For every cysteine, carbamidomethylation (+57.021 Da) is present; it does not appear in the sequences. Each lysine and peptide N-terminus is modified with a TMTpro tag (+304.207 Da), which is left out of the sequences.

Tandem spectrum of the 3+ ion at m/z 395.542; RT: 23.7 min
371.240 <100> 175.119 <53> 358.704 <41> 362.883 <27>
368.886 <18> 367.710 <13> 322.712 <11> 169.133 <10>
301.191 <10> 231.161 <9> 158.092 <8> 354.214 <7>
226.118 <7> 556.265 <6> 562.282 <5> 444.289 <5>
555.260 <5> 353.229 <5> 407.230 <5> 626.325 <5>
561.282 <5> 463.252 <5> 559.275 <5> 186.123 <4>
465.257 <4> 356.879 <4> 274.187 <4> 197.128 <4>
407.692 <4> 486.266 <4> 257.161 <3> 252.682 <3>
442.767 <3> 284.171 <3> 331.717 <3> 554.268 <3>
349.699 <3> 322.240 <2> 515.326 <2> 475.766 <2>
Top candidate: RAS[Phospho]DPVR
Probability correct: 99%
Mods: phosphorylation on S3 | Intensity explained: 73% | Bond coverage: 5 of 6
Matched peaks:
158.092: y1-NH3
169.133: internal-PV-CO
175.119: y1
186.123: y3(2+)
197.128: internal-PV
231.161: b1(2+)
257.161: y2-NH3
274.187: y2
301.191: b3-H3PO4(2+)
353.229: y3-H2O
354.214: y3-NH3
358.704: b4-H3PO4(2+)
362.883: p-H3PO4(3+)
371.240: y3
407.230: b5-H3PO4(2+)
407.692: b4(2+)
486.266: y4
515.326: b2-NH3
626.325: y6-H3PO4

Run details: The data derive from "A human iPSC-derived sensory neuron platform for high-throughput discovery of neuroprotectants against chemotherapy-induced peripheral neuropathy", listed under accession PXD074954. The sample was taken from Homo sapiens. SDS lysis, reduction/alkylation, methanol/chloroform precipitation, Lys-C/trypsin digestion, Fe-NTA phosphopeptide enrichment, TMTpro 18plex labelling, high-pH reversed-phase fractionation into 24 fractions, LC-MS/MS on Orbitrap Ascend. The sample: run type: fraction series; extract: Fe-NTA phosphopeptide enrichment; fraction: 19. Proteolytic enzyme: trypsin. Acquisition: HCD on Orbitrap Ascend.